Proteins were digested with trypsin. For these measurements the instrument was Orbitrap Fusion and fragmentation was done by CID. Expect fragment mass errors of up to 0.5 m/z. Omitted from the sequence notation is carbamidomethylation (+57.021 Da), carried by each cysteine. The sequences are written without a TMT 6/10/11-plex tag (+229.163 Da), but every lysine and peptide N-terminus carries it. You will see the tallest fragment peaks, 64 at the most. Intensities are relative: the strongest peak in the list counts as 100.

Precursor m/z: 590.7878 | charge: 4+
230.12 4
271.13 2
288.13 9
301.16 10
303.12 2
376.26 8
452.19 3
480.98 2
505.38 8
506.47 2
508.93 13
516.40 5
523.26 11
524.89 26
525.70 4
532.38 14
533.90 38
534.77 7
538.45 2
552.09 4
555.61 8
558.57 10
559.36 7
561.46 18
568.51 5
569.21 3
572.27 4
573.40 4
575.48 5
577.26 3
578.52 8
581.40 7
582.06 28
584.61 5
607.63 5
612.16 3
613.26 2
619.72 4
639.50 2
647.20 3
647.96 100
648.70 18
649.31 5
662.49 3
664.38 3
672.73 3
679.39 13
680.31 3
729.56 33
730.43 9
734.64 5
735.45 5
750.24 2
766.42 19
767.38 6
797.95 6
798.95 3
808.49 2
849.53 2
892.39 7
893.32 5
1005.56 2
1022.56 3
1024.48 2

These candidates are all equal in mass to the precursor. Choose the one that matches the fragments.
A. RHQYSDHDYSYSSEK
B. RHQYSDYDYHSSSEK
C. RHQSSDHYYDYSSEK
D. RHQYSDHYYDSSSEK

B

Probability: 99%
Fragment ions:
- 376.26: y1 +K
- 679.39: y4 +SSE
- 766.42: y5 +S
- 533.90: y7++ +YH
- 523.26: b2 +RH
- 508.93: b6++
- 647.96: b8++ +YD
- 729.56: b9++ +Y
- 797.95: b10++ +H
- 532.38: b10+++
- 561.46: b11+++ +S
- 524.89: y7-H2O++
- 680.31: y4 isotope
- 767.38: y5 isotope